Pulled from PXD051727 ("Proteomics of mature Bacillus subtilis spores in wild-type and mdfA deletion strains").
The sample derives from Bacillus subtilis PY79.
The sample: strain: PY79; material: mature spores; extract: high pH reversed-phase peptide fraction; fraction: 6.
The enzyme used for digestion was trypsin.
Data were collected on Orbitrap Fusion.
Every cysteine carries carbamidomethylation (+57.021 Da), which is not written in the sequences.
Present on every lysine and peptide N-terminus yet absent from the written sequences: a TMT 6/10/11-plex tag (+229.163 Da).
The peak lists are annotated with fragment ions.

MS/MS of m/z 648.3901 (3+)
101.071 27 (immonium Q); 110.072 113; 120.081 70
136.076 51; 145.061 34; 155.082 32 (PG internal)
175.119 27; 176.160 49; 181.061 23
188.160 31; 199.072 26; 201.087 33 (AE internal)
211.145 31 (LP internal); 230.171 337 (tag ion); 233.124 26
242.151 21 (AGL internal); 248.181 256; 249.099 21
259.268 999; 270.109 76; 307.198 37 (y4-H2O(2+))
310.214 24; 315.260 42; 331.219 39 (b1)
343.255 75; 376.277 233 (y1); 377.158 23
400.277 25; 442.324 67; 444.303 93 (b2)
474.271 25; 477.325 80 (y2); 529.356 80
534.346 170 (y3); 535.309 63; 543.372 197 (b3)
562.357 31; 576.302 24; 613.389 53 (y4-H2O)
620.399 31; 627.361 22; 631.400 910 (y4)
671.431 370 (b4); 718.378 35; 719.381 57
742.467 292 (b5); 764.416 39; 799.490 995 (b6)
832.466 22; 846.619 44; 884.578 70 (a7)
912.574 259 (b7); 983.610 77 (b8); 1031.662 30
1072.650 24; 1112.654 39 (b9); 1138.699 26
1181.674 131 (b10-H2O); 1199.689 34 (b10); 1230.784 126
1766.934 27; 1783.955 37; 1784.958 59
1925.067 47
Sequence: TLVQAGLAESLPGTK [0.99]
Modified residues: only the fixed ones
Precursor error: -1.0 ppm
Intensity explained: 61%
Backbone bonds with an ion: 14 of 14
From protein: Putative HTH-type transcriptional regulator YwgB (ywgB, P71047)
Observed mass: 1942.148 Da
Residues whose order the peaks leave open: none